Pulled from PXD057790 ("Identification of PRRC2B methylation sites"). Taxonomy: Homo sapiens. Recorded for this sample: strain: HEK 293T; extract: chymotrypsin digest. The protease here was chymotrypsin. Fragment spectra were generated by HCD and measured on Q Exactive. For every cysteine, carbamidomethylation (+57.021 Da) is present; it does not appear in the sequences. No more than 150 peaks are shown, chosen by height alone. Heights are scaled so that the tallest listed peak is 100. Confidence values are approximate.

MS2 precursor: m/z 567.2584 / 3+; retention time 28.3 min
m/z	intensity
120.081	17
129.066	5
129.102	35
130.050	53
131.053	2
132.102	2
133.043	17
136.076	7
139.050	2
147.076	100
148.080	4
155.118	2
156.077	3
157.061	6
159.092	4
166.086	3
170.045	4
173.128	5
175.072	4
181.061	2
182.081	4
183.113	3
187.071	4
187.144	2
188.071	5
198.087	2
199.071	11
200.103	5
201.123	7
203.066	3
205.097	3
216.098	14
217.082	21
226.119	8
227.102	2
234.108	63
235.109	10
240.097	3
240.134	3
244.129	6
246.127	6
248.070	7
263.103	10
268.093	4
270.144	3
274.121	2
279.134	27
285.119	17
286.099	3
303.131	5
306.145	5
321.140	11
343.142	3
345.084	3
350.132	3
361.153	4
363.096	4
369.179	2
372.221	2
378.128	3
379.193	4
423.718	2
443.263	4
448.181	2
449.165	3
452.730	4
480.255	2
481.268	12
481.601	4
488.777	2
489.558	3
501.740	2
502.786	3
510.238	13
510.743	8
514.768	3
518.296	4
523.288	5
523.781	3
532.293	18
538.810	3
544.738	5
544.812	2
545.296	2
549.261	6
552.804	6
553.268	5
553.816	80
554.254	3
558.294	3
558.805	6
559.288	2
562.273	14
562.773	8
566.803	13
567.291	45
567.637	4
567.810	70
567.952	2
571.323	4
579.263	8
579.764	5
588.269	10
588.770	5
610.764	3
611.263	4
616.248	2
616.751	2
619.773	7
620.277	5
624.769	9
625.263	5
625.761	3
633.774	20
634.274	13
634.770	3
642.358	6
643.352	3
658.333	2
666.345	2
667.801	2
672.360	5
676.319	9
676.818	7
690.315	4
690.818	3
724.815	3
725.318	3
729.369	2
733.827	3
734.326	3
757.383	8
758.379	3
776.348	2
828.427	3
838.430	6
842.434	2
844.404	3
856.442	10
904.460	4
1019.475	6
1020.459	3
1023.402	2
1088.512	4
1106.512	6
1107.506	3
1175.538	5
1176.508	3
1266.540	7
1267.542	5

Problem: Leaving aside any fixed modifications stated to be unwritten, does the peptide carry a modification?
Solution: No, none to report.

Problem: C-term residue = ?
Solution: Glutamine [Q].

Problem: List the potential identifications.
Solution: DKKAQADFDSCISSQ
Match probability: 0.99
Next best: -

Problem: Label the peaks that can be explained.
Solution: y1 = 147.076, y2 = 234.108, y3 = 321.140, b2 = 244.129, b3 = 372.221, b4 = 443.263, b5 = 571.323, b6 = 642.358, b7 = 757.383, b7(2+) = 379.193, b8 = 904.460, b8(2+) = 452.730, b9 = 1019.475, b9(2+) = 510.238, b10 = 1106.512, b11 = 1266.540, b11(2+) = 633.774, b12(2+) = 690.315, b13(2+) = 733.827, y1-H2O = 129.066, y1-NH3 = 130.050, y2-H2O = 216.098, y2-NH3 = 217.082, y3-H2O = 303.131, b2-H2O = 226.119, b2-NH3 = 227.102, b11-H2O(2+) = 624.769, int. SS-H2O = 157.061, int. IS-CO = 173.128, int. SS = 175.072, int. IS-H2O = 183.113, int. AD = 187.071, int. AQ = 200.103, int. IS = 201.123, int. DS = 203.066, int. DF-CO = 235.109, int. CI-CO = 246.127, int. SC = 248.070, int. DF = 263.103, int. CI = 274.121, int. SCI-H2O = 343.142, int. DSC-H2O = 345.084, int. FDS = 350.132, int. SCI = 361.153, int. DSC = 363.096, int. DFD = 378.128, int. ADFD = 449.165, imm(F) = 120.081, imm(C(cam)) = 133.043, y1-NH3 iso1 = 131.053, y1 iso1 = 148.080, b9(2+) iso1 = 510.743, b11(2+) iso1 = 634.274, b11(2+) iso2 = 634.770, b12(2+) iso1 = 690.818, b13(2+) iso1 = 734.326, b10 iso1 = 1107.506, b11 iso1 = 1267.542

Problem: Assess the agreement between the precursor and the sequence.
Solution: Calculation gives m/z 567.2579, hence an error of +0.9 ppm.

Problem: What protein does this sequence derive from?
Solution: Protein PRRC2B (PRRC2B, Q5JSZ5), residues 809 to 823.

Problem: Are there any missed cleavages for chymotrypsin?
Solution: Yes; the enzyme missed 1, after F8.